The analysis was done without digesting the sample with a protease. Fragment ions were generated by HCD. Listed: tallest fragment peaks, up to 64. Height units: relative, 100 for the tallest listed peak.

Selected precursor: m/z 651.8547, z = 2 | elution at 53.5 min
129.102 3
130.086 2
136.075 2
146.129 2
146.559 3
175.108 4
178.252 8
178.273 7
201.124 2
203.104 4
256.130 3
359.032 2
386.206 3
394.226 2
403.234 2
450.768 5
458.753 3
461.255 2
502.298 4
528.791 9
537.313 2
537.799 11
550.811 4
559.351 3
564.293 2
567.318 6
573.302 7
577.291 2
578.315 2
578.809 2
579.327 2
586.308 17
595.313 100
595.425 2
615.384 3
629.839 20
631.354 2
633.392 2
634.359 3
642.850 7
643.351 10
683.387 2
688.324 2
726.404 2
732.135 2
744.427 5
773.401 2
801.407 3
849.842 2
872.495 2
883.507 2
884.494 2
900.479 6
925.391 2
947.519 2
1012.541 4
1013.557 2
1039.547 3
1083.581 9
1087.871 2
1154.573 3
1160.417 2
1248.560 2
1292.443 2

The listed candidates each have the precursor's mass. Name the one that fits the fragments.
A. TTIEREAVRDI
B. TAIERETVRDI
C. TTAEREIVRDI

C - TTAEREIVRDI.

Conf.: 0.99
What each peak is:
- 403.234: y3
- 502.298: y4
- 615.384: y5
- 744.427: y6
- 450.768: y7++
- 550.811: y9++
- 203.104: b2
- 688.324: b6
- 801.407: b7
- 900.479: b8
- 528.791: b9++
- 586.308: b10++
- 386.206: y3-NH3
- 726.404: y6-H2O
- 883.507: y7-NH3
- 1012.541: y8-NH3
- 1083.581: y9-NH3
- 256.130: b3-H2O
- 1039.547: b9-NH3
- 1154.573: b10-NH3
- 175.108: a2
- 642.850: p-H2O++
- 643.351: p-NH3++